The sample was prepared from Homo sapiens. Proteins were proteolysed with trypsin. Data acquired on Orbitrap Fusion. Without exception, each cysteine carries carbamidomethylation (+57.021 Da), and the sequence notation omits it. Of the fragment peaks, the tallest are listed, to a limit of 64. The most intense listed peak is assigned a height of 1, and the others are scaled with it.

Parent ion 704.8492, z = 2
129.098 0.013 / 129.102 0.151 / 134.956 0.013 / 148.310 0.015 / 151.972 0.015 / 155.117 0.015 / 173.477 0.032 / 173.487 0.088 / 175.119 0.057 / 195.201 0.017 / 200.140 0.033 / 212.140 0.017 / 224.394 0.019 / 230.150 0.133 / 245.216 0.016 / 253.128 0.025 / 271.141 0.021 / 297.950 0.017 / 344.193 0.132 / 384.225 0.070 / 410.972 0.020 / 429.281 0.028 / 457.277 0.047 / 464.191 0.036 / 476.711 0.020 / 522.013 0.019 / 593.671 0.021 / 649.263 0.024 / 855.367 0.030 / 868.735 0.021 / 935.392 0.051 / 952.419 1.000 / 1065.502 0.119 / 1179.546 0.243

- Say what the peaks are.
  y7: 952.42
y9: 1179.55
b2: 230.15
b3: 344.19
y8: 1065.50
y1: 175.12
y7-NH3: 935.39
b4: 457.28
y3: 464.19
y6: 855.37
a4: 429.28
internal-PVYEC: 649.26
y7²⁺: 476.71
b2-H2O: 212.14

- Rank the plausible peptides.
  TKNIPVYECER
Estimated confidence: 99%

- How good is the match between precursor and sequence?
  Error +1.6 ppm vs. calculated m/z 704.8481.

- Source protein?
  Interferon-inducible double-stranded RNA-dependent protein kinase activator A (PRKRA, O75569), residues 46 to 56.

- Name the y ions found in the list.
  y1, y3, y6, y7, y8 and y9.